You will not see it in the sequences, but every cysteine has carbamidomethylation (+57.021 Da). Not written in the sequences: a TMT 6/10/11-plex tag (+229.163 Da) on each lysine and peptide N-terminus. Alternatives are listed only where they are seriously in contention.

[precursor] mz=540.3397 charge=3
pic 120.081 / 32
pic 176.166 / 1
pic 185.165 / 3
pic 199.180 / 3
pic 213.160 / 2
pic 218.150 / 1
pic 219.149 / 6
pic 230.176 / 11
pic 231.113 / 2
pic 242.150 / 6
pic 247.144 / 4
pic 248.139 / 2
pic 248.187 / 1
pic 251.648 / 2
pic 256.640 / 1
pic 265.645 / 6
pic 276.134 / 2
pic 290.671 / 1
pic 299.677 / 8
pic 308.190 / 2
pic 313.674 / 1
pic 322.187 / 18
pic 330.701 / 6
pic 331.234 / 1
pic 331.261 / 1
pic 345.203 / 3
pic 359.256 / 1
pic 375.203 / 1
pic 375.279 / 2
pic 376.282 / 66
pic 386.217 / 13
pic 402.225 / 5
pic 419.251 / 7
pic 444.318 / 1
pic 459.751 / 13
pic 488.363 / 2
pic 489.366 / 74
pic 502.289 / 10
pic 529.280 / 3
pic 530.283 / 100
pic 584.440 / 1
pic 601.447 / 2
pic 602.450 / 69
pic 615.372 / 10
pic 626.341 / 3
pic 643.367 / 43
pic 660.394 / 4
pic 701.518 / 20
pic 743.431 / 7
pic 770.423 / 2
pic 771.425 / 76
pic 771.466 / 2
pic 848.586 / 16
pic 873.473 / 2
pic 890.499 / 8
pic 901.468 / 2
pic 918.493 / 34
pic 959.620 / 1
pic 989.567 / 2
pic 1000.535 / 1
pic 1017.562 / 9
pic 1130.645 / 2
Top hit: DGQIQFVLLK
Confidence: 99%
Calculated monoisotopic mass: 1617.9860 Da | Observed mass: 1617.997 Da | Residues whose order the peaks leave open: none
Peak annotations: Imm-F 120.08 | int(VL-CO) 185.17 | int(VL) 213.16 | int(FV-CO) 219.15 | int(QI) 242.15 | int(FV) 247.14 | int(QF-CO) 248.14 | int(QF) 276.13 | b1+ 345.20 | y1-NH3+ 359.26 | y1+ 376.28 | b2+ 402.23 | y2+ 489.37 | a3+ 502.29 | b3+ 530.28 | y3-H2O+ 584.44 | y3+ 602.45 | a4+ 615.37 | b4-NH3+ 626.34 | b4+ 643.37 | y4+ 701.52 | a5+ 743.43 | b5+ 771.43 | y5+ 848.59 | a6+ 890.50 | b6-NH3+ 901.47 | b6+ 918.49 | y6-NH3+ 959.62 | a7+ 989.57 | b7-NH3+ 1000.54 | b7+ 1017.56 | b8+ 1130.65

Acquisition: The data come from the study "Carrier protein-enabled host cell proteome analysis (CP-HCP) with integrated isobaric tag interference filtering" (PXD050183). organism=Escherichia coli. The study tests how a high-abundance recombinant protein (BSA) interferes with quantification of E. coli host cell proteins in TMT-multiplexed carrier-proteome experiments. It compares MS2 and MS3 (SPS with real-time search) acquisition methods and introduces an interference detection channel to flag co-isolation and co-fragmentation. Recorded for this sample: strain: DH5-alpha; material: cell lysate digest; medium: LB broth. Proteolysis was carried out with trypsin. Fragmentation: HCD; instrument: Orbitrap Fusion.